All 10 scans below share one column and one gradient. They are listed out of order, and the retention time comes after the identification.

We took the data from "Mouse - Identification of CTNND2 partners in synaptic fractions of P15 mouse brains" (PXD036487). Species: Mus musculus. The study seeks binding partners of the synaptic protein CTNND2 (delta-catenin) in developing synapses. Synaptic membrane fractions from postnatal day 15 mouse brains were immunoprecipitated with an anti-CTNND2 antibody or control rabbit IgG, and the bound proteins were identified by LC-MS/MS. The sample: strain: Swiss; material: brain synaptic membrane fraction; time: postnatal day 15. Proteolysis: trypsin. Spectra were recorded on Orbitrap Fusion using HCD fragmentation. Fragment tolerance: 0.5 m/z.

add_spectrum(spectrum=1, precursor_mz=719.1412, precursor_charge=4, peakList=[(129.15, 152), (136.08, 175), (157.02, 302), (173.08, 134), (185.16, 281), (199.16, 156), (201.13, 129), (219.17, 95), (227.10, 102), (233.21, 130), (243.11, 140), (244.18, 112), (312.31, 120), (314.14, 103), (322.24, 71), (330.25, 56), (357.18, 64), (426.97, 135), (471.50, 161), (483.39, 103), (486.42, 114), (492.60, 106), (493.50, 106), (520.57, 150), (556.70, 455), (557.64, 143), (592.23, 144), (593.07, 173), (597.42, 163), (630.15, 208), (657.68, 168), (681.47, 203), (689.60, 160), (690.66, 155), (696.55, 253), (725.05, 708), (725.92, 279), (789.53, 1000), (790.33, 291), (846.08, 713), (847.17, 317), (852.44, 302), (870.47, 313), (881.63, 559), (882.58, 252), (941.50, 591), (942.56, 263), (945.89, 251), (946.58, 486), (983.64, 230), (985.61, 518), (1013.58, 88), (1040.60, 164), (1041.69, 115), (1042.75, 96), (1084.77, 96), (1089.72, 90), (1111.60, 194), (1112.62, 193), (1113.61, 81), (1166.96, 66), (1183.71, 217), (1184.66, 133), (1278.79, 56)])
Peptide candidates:
1. LDRLVVSSLEALESCFAVGPIIEKER [0.99]
Peak identities: 157.02 = y1-H2O; 201.13 = a2; 357.18 = a3; 471.50 = y8²⁺; 556.70 = b10²⁺ or y10²⁺; 592.23 = b11²⁺; 597.42 = b5; 681.47 = y12²⁺; 696.55 = b6; 725.05 = y13²⁺; 789.53 = y14²⁺; 846.08 = y15²⁺; 852.44 = b8-H2O; 870.47 = b8; 881.63 = y16²⁺; 941.50 = y8; 942.56 = y8 M+1; 945.89 = y17²⁺; 983.64 = b9; 1040.60 = y9; 1041.69 = y9 M+1; 1089.72 = y20²⁺; 1111.60 = y10; 1183.71 = b11; 1184.66 = b11 M+1; 1278.79 = b12-H2O
Elution time: 110.1 minutes

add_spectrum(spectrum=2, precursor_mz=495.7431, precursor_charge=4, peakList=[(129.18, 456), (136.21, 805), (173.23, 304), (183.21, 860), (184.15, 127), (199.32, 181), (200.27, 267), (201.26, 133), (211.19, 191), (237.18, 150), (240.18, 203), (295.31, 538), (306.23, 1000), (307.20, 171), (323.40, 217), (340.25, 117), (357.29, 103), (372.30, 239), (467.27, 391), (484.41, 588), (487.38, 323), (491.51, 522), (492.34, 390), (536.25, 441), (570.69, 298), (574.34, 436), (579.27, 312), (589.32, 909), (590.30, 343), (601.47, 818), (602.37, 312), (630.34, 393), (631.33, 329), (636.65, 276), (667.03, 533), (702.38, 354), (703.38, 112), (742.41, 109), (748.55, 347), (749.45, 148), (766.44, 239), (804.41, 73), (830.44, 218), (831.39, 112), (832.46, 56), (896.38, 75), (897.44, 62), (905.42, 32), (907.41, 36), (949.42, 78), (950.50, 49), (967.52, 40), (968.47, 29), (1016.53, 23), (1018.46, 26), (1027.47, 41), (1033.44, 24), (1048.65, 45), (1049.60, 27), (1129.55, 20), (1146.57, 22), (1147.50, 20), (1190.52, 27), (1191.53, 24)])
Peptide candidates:
1. QVEQYMSFHKLPADMR [0.99]
Peak identities: 136.21 = Imm-Y; 200.27 = a2; 211.19 = b2-NH3 or y3²⁺; 295.31 = y5²⁺; 306.23 = y2; 323.40 = y8³⁺; 340.25 = b3-NH3; 357.29 = b3; 372.30 = y9³⁺; 467.27 = b4-H2O; 484.41 = y8²⁺; 491.51 = prec-H2O⁴⁺; 589.32 = y5; 590.30 = y5 M+1; 601.47 = y10²⁺; 630.34 = b5-H2O; 667.03 = y11²⁺; 702.38 = y6; 703.38 = y6 M+1; 748.55 = y12²⁺; 830.44 = y7; 831.39 = y7 M+1; 967.52 = y8; 968.47 = y8 M+1
Elution time: 44.6 minutes

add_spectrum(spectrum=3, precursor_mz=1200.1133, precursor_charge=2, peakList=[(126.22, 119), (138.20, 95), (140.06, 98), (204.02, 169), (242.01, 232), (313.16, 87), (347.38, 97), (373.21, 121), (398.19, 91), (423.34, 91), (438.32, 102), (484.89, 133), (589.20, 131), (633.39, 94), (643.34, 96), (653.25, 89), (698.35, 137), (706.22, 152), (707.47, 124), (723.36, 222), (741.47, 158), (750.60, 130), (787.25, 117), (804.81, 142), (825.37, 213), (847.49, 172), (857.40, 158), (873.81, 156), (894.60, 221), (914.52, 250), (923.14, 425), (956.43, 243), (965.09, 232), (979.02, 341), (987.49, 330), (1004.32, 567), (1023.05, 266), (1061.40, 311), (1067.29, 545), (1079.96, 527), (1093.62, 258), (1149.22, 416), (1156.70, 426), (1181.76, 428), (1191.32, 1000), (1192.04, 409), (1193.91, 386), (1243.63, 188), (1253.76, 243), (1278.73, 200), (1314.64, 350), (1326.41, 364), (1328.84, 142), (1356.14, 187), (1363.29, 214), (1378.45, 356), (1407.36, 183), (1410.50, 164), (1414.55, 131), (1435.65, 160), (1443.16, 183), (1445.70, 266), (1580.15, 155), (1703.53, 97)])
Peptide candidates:
1. LQALEGENTEAQELNRQQSIK [0.99]
Peak identities: 242.01 = b2; 313.16 = b3; 347.38 = y3; 398.19 = a4; 723.36 = b7-H2O; 741.47 = b7 or y6-H2O; 894.60 = y15²⁺; 923.14 = y16²⁺; 956.43 = b9; 987.49 = y17²⁺; 1079.96 = y19²⁺; 1156.70 = b11; 1191.32 = prec-H2O²⁺; 1192.04 = prec-NH3²⁺; 1243.63 = y10; 1314.64 = y11
Elution time: 40.0 minutes

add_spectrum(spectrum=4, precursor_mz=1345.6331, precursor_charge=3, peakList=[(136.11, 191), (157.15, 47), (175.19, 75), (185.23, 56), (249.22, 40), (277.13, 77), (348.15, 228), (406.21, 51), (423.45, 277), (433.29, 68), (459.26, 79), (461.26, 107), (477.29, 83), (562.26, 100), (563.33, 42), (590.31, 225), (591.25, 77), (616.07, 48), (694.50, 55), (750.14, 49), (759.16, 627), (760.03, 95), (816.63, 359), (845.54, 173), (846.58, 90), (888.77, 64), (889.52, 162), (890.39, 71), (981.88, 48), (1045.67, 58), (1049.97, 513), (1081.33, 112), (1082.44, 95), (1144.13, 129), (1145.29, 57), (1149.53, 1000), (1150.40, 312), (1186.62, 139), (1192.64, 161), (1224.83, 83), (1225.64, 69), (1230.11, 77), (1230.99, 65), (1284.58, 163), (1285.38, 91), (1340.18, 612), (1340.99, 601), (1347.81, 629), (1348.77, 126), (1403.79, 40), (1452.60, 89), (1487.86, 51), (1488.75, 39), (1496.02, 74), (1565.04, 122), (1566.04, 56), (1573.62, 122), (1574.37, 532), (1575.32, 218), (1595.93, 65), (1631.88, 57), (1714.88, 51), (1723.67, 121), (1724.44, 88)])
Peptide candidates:
1. ALYLEPSDGVSPTQETGEAQSQDDERSALDVASEQRR [0.99]
Peak identities: 136.11 = Imm-Y; 175.19 = y1; 185.23 = b2; 348.15 = b3; 423.45 = y7²⁺; 433.29 = a4; 459.26 = y3; 461.26 = b4; 562.26 = a5; 590.31 = b5; 591.25 = b5 M+1; 694.50 = y12²⁺; 759.16 = y13²⁺; 816.63 = y14²⁺ or y22³⁺; 845.54 = y7; 846.58 = y7 M+1; 889.52 = b8; 890.39 = b8 M+1; 1049.97 = y29³⁺; 1081.33 = y19²⁺ or b21²⁺; 1149.53 = y32³⁺; 1192.64 = y33³⁺; 1224.83 = y22²⁺; 1230.11 = y34³⁺; 1284.58 = y35³⁺; 1403.79 = y25²⁺; 1452.60 = y26²⁺; 1496.02 = y27²⁺; 1565.04 = y29-H2O²⁺ or y29-NH3²⁺; 1573.62 = y29²⁺; 1595.93 = b30²⁺; 1631.88 = y14; 1723.67 = y32²⁺
Elution time: 59.7 minutes

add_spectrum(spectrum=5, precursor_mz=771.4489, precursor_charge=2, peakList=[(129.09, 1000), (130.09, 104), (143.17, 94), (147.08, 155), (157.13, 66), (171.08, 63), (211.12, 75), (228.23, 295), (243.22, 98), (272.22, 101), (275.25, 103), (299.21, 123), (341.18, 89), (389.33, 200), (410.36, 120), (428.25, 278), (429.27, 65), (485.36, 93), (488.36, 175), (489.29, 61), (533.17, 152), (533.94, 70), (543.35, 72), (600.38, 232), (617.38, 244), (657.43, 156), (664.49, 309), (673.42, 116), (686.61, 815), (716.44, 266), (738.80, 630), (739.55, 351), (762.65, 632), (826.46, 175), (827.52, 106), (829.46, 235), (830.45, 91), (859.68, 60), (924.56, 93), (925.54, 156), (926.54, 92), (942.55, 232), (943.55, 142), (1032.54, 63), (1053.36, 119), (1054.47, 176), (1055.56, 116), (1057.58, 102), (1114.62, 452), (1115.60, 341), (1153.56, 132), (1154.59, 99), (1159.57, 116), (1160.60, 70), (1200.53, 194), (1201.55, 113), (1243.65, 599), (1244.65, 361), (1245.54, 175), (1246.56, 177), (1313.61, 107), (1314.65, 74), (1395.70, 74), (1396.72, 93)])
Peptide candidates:
1. GLKEGDLIVEVNKK [0.99]
Peak identities: 129.09 = y1-H2O; 143.17 = a2; 147.08 = y1; 171.08 = b2; 275.25 = y2; 299.21 = b3; 389.33 = y3; 410.36 = b4-H2O; 428.25 = b4; 429.27 = b4 M+1; 485.36 = b5; 488.36 = y4; 489.29 = y4 M+1; 600.38 = b6 or y5-NH3; 617.38 = y5; 686.61 = y12²⁺; 716.44 = y6; 762.65 = prec-H2O²⁺; 826.46 = b8; 827.52 = b8 M+1; 829.46 = y7; 830.45 = y7 M+1; 924.56 = y8-H2O; 925.54 = b9; 926.54 = b9 M+1; 942.55 = y8; 943.55 = y8 M+1; 1054.47 = b10; 1055.56 = b10 M+1; 1057.58 = y9; 1114.62 = y10; 1115.60 = y10 M+1; 1153.56 = b11; 1154.59 = b11 M+1; 1243.65 = y11; 1244.65 = y11 M+1; 1395.70 = b13
Elution time: 33.0 minutes

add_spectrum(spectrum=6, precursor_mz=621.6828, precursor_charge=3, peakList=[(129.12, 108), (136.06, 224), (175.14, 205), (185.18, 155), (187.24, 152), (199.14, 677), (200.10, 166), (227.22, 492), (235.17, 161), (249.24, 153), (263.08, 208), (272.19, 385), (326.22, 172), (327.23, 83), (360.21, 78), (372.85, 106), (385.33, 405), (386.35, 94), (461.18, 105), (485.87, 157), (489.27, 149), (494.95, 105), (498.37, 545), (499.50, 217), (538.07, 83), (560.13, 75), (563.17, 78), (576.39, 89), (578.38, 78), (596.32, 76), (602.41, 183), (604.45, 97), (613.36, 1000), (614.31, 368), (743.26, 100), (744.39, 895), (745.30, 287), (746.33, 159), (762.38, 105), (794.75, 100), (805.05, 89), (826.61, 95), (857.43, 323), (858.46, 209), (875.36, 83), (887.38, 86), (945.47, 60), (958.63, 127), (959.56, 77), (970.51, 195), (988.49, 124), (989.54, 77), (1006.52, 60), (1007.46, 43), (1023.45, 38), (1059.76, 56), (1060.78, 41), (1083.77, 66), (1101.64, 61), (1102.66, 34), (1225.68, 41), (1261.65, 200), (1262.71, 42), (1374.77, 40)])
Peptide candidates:
1. IIVYLSDTTLMDILPR [0.99]
Peak identities: 136.06 = Imm-Y; 175.14 = y1; 199.14 = a2; 227.22 = b2; 272.19 = y2; 326.22 = b3; 372.85 = y6²⁺; 385.33 = y3; 386.35 = y3 M+1; 489.27 = b4; 494.95 = b9-H2O²⁺; 498.37 = y4; 499.50 = y4 M+1; 596.32 = y5-NH3; 602.41 = b5; 613.36 = y5; 614.31 = y5 M+1; 744.39 = y6; 745.30 = y6 M+1; 857.43 = y7; 858.46 = y7 M+1; 875.36 = y15²⁺; 958.63 = y8; 959.56 = y8 M+1; 1006.52 = b9; 1007.46 = b9 M+1; 1059.76 = y9; 1060.78 = y9 M+1; 1101.64 = b10-H2O; 1102.66 = b10-H2O M+1; 1261.65 = y11; 1262.71 = y11 M+1; 1374.77 = y12
Elution time: 111.2 minutes

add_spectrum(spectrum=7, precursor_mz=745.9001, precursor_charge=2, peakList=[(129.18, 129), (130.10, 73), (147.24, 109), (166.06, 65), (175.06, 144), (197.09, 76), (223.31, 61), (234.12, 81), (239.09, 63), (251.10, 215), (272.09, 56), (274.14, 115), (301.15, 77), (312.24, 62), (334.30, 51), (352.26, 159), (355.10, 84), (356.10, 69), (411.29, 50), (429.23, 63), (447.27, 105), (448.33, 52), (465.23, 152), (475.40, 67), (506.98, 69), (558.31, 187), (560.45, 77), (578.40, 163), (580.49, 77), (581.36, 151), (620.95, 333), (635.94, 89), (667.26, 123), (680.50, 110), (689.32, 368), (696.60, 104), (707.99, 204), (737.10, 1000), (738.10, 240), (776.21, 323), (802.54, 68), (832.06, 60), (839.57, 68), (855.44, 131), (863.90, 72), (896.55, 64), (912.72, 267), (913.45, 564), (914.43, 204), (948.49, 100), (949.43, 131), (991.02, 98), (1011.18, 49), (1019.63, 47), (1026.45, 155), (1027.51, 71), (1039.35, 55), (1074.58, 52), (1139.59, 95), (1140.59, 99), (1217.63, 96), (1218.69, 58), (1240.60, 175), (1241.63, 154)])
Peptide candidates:
1. IHTLLHSMPSAQR [0.99]
Peak identities: 175.06 = y1; 234.12 = b2-NH3; 251.10 = b2; 352.26 = b3; 447.27 = b4-H2O; 465.23 = b4; 558.31 = y5; 560.45 = b5-H2O; 578.40 = b5; 620.95 = y11²⁺; 680.50 = y12-H2O²⁺; 689.32 = y6; 737.10 = prec-H2O²⁺; 776.21 = y7; 802.54 = b7; 913.45 = y8; 914.43 = y8 M+1; 1026.45 = y9; 1027.51 = y9 M+1; 1139.59 = y10; 1240.60 = y11; 1241.63 = y11 M+1
Elution time: 27.0 minutes

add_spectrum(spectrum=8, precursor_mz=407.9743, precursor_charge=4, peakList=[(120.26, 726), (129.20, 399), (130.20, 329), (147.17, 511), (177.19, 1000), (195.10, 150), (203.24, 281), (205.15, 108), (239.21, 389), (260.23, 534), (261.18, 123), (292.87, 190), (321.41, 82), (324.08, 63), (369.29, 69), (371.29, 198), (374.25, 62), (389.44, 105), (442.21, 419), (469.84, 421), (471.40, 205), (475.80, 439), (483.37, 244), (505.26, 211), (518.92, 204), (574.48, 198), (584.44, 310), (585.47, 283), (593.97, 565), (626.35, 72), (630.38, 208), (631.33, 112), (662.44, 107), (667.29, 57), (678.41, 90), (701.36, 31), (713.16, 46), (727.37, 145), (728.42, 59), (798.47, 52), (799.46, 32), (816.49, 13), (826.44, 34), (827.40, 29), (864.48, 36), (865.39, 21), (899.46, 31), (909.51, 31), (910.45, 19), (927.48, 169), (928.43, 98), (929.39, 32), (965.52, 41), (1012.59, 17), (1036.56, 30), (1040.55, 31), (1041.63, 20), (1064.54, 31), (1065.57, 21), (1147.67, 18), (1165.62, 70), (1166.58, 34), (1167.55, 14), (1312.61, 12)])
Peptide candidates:
1. GFTHTLRQLDAEIK [0.99]
Peak identities: 120.26 = Imm-F; 129.20 = y1-H2O; 147.17 = y1; 177.19 = a2; 195.10 = y3²⁺; 205.15 = b2; 260.23 = y2; 371.29 = y3-H2O; 389.44 = y3; 442.21 = y11³⁺; 471.40 = b8²⁺; 475.80 = y12³⁺; 518.92 = b9-H2O²⁺ or y13-H2O³⁺; 593.97 = y10²⁺; 662.44 = y11²⁺; 713.16 = y12²⁺; 798.47 = y7-H2O; 816.49 = y7; 1036.56 = b9-H2O
Elution time: 40.2 minutes

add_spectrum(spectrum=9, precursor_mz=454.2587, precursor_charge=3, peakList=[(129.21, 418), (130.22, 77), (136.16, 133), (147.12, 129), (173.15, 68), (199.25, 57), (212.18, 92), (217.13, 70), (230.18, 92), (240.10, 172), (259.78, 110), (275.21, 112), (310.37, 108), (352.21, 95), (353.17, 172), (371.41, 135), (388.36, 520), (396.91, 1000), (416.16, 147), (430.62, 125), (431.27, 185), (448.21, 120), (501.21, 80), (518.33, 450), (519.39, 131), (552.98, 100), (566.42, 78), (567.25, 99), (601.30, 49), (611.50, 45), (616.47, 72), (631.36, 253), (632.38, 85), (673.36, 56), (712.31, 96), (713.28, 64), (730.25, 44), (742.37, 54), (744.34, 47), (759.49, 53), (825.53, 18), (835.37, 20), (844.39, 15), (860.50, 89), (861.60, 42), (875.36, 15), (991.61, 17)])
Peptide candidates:
1. QQLMTQISGVKK [0.99]
Peak identities: 129.21 = b2²⁺ or y1-H2O; 147.12 = y1; 240.10 = b2-NH3; 259.78 = y5²⁺; 275.21 = y2; 352.21 = b3-H2O; 353.17 = b3-NH3; 371.41 = y7-H2O²⁺; 430.62 = y8²⁺; 431.27 = y4; 448.21 = prec-H2O³⁺; 501.21 = b4; 518.33 = y5; 519.39 = y5 M+1; 552.98 = y10²⁺; 631.36 = y6; 632.38 = y6 M+1; 712.31 = b6-H2O; 730.25 = b6; 742.37 = y7-NH3; 759.49 = y7; 860.50 = y8; 861.60 = y8 M+1; 991.61 = y9
Elution time: 28.8 minutes

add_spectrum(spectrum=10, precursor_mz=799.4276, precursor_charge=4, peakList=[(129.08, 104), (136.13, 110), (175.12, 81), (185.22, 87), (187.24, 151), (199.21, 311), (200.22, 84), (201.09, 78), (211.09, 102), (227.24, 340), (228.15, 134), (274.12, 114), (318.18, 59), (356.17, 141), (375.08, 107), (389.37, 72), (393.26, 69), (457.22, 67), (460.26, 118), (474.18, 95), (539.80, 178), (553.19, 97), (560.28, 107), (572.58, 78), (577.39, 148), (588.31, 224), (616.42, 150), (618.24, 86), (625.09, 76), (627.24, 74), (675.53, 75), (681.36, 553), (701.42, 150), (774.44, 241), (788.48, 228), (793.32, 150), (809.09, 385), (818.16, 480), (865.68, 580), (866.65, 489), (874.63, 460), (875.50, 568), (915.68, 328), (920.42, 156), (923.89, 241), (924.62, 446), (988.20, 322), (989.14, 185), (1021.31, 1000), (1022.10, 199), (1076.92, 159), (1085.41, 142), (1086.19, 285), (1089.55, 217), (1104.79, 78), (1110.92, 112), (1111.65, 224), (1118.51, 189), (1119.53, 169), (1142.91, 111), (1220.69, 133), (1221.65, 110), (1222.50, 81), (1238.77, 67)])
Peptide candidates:
1. AVRDTLLASHPSAEVSIVQMDVSSLQSVVR [0.99]
Peak identities: 175.12 = y1; 187.24 = y3²⁺; 274.12 = y2; 356.17 = y3-NH3; 460.26 = y4; 588.31 = y5; 625.09 = b12²⁺; 701.42 = y6; 774.44 = b15²⁺ or b22³⁺; 788.48 = y7; 809.09 = b16-H2O²⁺; 818.16 = b16²⁺; 874.63 = b17²⁺; 875.50 = y8; 923.89 = b18²⁺; 988.20 = b19²⁺; 1089.55 = y10; 1110.92 = b21²⁺; 1220.69 = y11; 1221.65 = y11 M+1; 1238.77 = b24-H2O²⁺
Elution time: 83.1 minutes